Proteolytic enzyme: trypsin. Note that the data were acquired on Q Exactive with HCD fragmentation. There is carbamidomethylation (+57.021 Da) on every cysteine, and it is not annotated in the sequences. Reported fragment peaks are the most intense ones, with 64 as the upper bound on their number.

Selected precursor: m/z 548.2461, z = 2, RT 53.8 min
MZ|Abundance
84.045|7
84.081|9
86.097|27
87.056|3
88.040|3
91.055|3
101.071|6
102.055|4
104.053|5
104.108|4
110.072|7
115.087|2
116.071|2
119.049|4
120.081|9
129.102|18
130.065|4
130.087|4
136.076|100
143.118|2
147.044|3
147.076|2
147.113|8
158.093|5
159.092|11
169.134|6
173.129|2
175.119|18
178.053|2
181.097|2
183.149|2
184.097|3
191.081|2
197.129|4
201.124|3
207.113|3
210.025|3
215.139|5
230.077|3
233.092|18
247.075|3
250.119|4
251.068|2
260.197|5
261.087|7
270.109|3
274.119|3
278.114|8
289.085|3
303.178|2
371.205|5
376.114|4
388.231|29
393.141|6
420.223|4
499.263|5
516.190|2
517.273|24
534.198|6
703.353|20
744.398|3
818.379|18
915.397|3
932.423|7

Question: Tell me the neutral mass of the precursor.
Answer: 1094.478 Da, i.e. (m/z − 1.00728) × 2.

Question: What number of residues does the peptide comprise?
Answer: The peptide has 9 residues.

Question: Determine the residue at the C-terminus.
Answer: The residue is arginine (R).

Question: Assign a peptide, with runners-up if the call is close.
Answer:
- YNDWEGGVR	99%

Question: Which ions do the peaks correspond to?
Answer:
| m/z | ion |
|---|---|
| 175.119 | y1 +R |
| 388.231 | y4 +GGV |
| 517.273 | y5 +E |
| 703.353 | y6 +W |
| 818.379 | y7 +D |
| 932.423 | y8 +N |
| 278.114 | b2 +YN |
| 393.141 | b3 +D |
| 158.093 | y1-NH3 |
| 371.205 | y4-NH3 |
| 499.263 | y5-H2O |
| 915.397 | y8-NH3 |
| 261.087 | b2-NH3 |
| 376.114 | b3-NH3 |
| 250.119 | a2 |
| 230.077 | int ND |
| 84.045 | Imm-E-H2O |
| 87.056 | Imm-N |
| 88.040 | Imm-D |
| 102.055 | Imm-E |
| 136.076 | Imm-Y |
| 159.092 | Imm-W |

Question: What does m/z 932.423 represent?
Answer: Ion y8 is the peak at m/z 932.423: the last 8 residues (NDWEGGVR), charge 1+.

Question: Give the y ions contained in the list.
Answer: y1, y4, y5, y6, y7 and y8.

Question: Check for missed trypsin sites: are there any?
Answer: None were missed.

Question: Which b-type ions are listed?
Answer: b2 and b3.